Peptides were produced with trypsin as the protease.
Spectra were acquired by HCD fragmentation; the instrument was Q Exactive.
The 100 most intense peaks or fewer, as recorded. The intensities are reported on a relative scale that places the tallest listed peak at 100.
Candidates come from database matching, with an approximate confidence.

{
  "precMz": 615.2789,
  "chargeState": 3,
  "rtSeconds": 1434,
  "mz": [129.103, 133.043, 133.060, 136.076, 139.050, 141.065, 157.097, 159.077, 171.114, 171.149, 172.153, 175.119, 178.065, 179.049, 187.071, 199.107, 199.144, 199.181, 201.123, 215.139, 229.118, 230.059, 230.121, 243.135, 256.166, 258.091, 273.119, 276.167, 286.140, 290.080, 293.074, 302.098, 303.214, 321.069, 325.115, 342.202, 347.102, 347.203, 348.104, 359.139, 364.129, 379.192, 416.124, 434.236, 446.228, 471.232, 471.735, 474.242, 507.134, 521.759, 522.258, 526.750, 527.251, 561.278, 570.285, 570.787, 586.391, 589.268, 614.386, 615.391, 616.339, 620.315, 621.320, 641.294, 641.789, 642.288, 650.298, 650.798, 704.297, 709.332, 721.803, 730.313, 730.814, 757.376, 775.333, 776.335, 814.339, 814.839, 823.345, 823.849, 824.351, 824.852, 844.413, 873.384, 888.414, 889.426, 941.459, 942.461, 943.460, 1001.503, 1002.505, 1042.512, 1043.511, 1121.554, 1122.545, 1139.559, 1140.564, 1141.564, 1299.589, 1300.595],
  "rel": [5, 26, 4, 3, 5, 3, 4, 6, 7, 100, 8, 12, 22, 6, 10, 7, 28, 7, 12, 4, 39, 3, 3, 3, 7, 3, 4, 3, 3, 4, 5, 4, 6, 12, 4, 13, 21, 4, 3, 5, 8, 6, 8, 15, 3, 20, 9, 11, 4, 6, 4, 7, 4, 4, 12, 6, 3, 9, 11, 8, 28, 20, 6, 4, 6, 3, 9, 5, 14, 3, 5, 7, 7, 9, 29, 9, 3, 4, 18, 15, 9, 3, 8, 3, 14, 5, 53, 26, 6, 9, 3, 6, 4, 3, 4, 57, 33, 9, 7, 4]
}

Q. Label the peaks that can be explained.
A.
129.103	int(VG-CO)
133.043	C(cam) immonium
141.065	int(SA-H2O)
157.097	int(VG)
159.077	int(SA)
171.114	int(PT-CO)
171.149	a2
172.153	a2 isotope
175.119	y1
187.071	int(GE)
199.107	int(PT)
199.144	b2
256.166	b3
258.091	int(C[+57.0215]P)
276.167	y2
286.140	int(VGE)
290.080	int(EC[+57.0215])
293.074	int(C[+57.0215]C[+57.0215]-CO)
321.069	int(C[+57.0215]C[+57.0215])
347.102	int(GEC[+57.0215])
347.203	y3
348.104	int(GEC[+57.0215]) isotope
359.139	int(C[+57.0215]PT)
379.192	y6^2+
434.236	y4
471.232	y8^2+
471.735	y8^2+ isotope
507.134	int(GEC[+57.0215]C[+57.0215])
521.759	y9^2+
522.258	y9^2+ isotope
561.278	y10-H2O^2+
570.285	y10^2+
570.787	y10^2+ isotope
620.315	y5
621.320	y5 isotope
641.294	y11-H2O^2+
641.789	y11-NH3^2+
642.288	y11-NH3^2+ isotope
650.298	y11^2+
650.798	y11^2+ isotope
721.803	y12-NH3^2+
730.313	y12^2+
730.814	y12^2+ isotope
757.376	y6
814.339	y14-H2O^2+
814.839	y14-NH3^2+
823.345	y14^2+
823.849	y14^2+ isotope
824.351	y14^2+ 2nd isotope
824.852	y14^2+ 3rd isotope
844.413	y7
941.459	y8
942.461	y8 isotope
943.460	y8 2nd isotope
1042.512	y9
1043.511	y9 isotope
1121.554	y10-H2O
1139.559	y10
1140.564	y10 isotope
1141.564	y10 2nd isotope
1299.589	y11
1300.595	y11 isotope

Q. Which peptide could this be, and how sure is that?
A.
1. VVGEC[+57.0215]C[+57.0215]PTPSHWSATR (0.99)